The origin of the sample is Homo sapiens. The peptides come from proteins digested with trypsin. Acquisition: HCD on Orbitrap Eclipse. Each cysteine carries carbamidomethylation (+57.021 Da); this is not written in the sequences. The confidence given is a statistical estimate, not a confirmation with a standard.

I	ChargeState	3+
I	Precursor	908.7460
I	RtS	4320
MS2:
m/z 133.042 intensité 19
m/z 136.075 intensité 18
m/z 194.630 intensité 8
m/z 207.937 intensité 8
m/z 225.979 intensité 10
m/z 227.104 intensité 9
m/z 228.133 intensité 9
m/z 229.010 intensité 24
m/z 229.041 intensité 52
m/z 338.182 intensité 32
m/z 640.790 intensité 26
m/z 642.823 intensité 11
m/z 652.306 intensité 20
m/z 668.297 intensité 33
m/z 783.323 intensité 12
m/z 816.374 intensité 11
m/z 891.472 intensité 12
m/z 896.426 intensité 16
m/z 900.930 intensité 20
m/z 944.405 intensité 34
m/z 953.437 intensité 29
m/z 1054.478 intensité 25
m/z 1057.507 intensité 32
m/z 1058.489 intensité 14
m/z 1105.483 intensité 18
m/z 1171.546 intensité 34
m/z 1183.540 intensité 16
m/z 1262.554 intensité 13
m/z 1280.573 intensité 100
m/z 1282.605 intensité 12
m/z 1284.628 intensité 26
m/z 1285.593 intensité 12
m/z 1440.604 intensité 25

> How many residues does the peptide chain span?
It has 23 residues.

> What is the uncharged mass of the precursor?
First m/z − 1.00728, then × 3: 2723.216 Da.

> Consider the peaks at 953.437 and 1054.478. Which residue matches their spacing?
Subtraction gives 101.041, which matches the residue mass of threonine (T) (101.048).

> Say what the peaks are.
y2 (338.182), y3²⁺ (227.104), y5 (668.297), y6 (783.323), y7 (896.426), y8 (953.437), y9 (1054.478), y10 (1183.540), y11 (1280.573), y11²⁺ (640.790), y12 (1440.604), b6 (652.306), b8 (944.405), b9 (1057.507), b10 (1171.546), b11 (1284.628), b11²⁺ (642.823), y11-H2O (1262.554), int. LN (228.133), C(cam) immonium (133.042), Y immonium (136.075)

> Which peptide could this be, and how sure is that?
VSHQAEYELNICPETGLDSQDYR (0.99)